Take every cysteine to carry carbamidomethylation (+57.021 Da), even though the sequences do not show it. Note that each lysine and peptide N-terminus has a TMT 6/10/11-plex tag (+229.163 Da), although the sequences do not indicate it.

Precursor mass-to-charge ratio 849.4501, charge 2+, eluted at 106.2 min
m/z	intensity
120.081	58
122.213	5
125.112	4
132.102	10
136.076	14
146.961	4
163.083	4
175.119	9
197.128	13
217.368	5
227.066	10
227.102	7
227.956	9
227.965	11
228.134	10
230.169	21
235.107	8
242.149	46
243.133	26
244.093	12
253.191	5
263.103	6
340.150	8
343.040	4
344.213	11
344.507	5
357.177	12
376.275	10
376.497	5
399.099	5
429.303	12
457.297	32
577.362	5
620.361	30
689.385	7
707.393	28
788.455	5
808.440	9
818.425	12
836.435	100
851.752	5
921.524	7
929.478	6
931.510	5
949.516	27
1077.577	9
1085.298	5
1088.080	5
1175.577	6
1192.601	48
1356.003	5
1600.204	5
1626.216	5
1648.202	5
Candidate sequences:
1. NIYSELQDFVQL [99%]
Modifications: only the fixed ones
Elemental formula: C75[13C]4H121N16[15N]O24
Monoisotopic mass: 1696.8875 Da
Precursor mass error: -1.1 ppm
Intensity explained: 77%
Neutral mass: 1696.886 Da
Termini: one end was not made by the enzyme
Residues whose order the peaks leave open: F9-Q11
Fragment ions: y1 +L 132.102, b1 +N 344.213, b2 +I 457.297, b3 +Y 620.361, b4 +S 707.393, b5 +E 836.435, b6 +L 949.516, b7 +Q 1077.577, b8 +D 1192.601, y2-H2O 242.149, y2-NH3 243.133, b4-H2O 689.385, b5-H2O 818.425, b6-H2O 931.510, b8-NH3 1175.577, a2 429.303, a5 808.440, a6 921.524, VQ internal 228.134, DF-CO internal 235.107, QD internal 244.093, DF internal 263.103, LQD internal 357.177, Imm-F 120.081, Imm-Y 136.076, cleaved tag 230.169

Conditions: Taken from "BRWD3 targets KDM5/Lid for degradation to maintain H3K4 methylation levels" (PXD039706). Species sampled: Drosophila melanogaster. Conditions of this sample: material: embryos; time: 18-24 h after egg laying; extract: anti-HA immunoprecipitation; mixed conditions: BRWD3-HA IP and Oregon-R control IP, 3 replicates each. Digestion: trypsin. Fragmentation was carried out by HCD, with Orbitrap Fusion as the instrument.